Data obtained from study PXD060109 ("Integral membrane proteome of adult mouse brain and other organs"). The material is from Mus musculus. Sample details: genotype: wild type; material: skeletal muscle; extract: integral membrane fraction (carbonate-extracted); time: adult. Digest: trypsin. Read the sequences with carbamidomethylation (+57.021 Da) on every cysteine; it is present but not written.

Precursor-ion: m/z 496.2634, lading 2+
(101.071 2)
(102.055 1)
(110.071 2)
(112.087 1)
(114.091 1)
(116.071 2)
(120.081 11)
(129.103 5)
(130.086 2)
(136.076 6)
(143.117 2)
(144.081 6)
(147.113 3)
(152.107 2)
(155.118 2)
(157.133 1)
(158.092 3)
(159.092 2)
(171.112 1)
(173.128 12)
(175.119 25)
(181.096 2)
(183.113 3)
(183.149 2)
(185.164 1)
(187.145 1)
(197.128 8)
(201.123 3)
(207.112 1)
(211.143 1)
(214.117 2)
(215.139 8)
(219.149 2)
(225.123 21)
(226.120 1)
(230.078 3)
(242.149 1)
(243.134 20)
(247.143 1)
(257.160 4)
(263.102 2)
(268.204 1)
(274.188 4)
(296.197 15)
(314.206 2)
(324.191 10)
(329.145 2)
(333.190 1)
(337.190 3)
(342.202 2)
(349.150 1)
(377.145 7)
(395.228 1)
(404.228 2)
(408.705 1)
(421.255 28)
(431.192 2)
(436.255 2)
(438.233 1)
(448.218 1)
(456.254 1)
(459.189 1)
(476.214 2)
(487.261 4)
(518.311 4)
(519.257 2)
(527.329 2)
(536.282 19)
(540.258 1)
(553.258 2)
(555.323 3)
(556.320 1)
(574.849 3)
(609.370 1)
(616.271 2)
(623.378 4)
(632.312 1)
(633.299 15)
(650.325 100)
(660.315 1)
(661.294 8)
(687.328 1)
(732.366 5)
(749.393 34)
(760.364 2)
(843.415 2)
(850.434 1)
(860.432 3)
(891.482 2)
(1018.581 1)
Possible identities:
1. (+27.99)-LTVNDFVR [0.80]
2. LT(+27.99)VNDFVR [0.05]
Positional isomers that this scan does not fully resolve.
Precursor neutral mass: 990.512 Da
What each peak is (top candidate):
- 112.087: immonium R-17
- 114.091: a1
- 120.081: immonium F
- 158.092: y1-17
- 173.128: int(TV-28)
- 175.119: y1
- 183.113: int(TV-18)
- 201.123: int(TV)
- 214.117: int(VN)
- 215.139: a2
- 219.149: int(FV-28)
- 225.123: b2-18
- 230.078: int(ND)
- 243.134: b2
- 247.143: int(FV)
- 257.160: y2-17
- 263.102: int(DF)
- 274.188: y2
- 314.206: a3
- 324.191: b3-18
- 329.145: int(VND)
- 342.202: b3
- 377.145: int(NDF)
- 404.228: y3-17
- 421.255: y3
- 438.233: b4-18
- 476.214: int(VNDF)
- 487.261: precursor-18^2
- 519.257: y4-17
- 536.282: y4
- 553.258: b5-18
- 632.312: y5-18
- 633.299: y5-17
- 650.325: y5
- 732.366: y6-17
- 749.393: y6
- 850.434: y7